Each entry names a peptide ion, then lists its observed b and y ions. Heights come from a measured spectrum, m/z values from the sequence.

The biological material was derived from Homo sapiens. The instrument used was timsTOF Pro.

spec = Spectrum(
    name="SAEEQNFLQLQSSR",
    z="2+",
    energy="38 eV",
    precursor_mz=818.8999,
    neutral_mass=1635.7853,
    peak_list=[(262.151, 396, "y2"), (288.119, 861, "b3"), (349.183, 833, "y3"), (417.162, 611, "b4"), (477.242, 549, "y4"), (545.220, 1000, "b5"), (590.326, 639, "y5"), (718.384, 556, "y6"), (806.332, 722, "b7"), (831.468, 403, "y7"), (919.416, 410, "b8"), (978.537, 83, "y8"), (1092.580, 694, "y9"), (1160.558, 201, "b10"), (1220.638, 424, "y10"), (1349.681, 340, "y11")]
)

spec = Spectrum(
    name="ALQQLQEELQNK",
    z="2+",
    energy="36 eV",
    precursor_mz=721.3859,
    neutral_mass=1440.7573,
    peak_list=[(261.156, 1000, "y2"), (313.187, 345, "b3"), (389.214, 500, "y3"), (441.246, 512, "b4"), (502.298, 875, "y4"), (554.330, 690, "b5"), (631.341, 310, "y5"), (682.388, 440, "b6"), (760.384, 798, "y6"), (888.442, 560, "y7"), (1001.526, 327, "y8"), (1129.585, 274, "y9")]
)

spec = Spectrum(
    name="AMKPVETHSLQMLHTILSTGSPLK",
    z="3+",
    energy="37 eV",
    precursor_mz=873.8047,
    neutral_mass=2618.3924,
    peak_list=[(331.180, 224, "b3"), (428.233, 346, "b4"), (491.245, 179, "b9(2+)"), (577.332, 365, "y11(2+)"), (602.351, 308, "y6"), (611.816, 464, "b11(2+)"), (689.383, 415, "y7"), (733.878, 247, "b13(2+)"), (763.424, 190, "y14(2+)"), (802.408, 354, "b14(2+)"), (802.467, 338, "y8"), (909.474, 513, "b16(2+)"), (932.011, 308, "y17(2+)"), (966.016, 376, "b17(2+)"), (982.535, 274, "y18(2+)"), (1016.599, 308, "y10"), (1047.057, 179, "y19(2+)"), (1088.566, 289, "b20(2+)"), (1096.591, 293, "y20(2+)"), (1145.117, 1000, "y21(2+)"), (1153.658, 171, "y11")]
)

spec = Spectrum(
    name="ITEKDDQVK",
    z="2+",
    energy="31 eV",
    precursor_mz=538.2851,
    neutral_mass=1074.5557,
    peak_list=[(344.182, 774, "b3"), (489.267, 722, "y4"), (604.294, 948, "y5"), (702.330, 982, "b6"), (732.389, 1000, "y6"), (830.389, 878, "b7")]
)